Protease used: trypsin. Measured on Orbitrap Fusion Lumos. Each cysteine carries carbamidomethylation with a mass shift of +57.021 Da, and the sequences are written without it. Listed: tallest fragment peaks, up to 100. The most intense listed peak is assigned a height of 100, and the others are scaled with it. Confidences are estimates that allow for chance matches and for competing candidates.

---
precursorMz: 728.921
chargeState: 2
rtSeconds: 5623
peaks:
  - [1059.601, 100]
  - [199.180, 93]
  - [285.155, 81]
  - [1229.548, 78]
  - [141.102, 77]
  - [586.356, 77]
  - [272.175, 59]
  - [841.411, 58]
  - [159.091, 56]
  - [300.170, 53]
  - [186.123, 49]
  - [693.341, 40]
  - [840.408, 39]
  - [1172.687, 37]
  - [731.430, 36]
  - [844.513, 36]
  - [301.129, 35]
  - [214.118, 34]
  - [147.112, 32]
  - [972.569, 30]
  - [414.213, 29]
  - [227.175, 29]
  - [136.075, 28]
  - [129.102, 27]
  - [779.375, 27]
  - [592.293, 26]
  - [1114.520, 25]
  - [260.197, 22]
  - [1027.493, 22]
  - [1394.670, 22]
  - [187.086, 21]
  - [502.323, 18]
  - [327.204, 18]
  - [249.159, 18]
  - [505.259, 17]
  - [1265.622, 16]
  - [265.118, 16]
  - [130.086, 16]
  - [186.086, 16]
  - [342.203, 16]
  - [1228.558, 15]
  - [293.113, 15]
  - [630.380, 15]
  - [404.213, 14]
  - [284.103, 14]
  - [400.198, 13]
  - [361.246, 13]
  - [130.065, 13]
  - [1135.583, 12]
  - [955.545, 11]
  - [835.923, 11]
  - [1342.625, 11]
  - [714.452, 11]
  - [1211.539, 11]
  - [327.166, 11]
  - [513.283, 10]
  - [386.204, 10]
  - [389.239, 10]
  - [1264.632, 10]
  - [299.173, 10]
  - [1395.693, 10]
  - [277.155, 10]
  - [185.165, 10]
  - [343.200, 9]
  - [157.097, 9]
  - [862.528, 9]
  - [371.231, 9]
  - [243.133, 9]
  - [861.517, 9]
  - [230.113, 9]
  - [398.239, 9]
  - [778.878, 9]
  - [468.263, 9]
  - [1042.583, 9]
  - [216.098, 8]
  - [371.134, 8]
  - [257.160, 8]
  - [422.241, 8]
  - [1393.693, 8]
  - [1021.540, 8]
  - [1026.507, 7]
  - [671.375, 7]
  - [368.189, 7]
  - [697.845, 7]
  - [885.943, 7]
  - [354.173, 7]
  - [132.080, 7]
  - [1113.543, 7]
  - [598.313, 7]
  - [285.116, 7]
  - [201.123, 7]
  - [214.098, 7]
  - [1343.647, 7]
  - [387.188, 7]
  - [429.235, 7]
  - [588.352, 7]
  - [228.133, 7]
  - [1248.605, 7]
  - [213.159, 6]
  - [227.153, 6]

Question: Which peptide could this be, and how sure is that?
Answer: VGQLSQLTQLELK
Estimated confidence: very high

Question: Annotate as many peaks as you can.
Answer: a2 at 129.10 | y1-17 at 130.09 | y1 at 147.11 | b2 at 157.10 | a3 at 257.16 | y2 at 260.20 | b3 at 285.16 | GQL internal at 299.17 | QLT internal at 343.20 | y3-18 at 371.23 | GQLS internal at 386.20 | y3 at 389.24 | b4 at 398.24 | y4 at 502.32 | y5 at 630.38 | y6 at 731.43 | y7 at 844.51 | y8-17 at 955.55 | y8 at 972.57 | y9-17 at 1042.58 | y9 at 1059.60 | y10 at 1172.69
Probable co-eluting peptide: LLDSWFTSTQEK/2 at m/z 727.86, with b2 at 227.18 | b3 at 342.20 | y3 at 404.21 | b4 at 429.24 | y4 at 505.26 | y5 at 592.29 | y6 at 693.34 | y7 at 840.41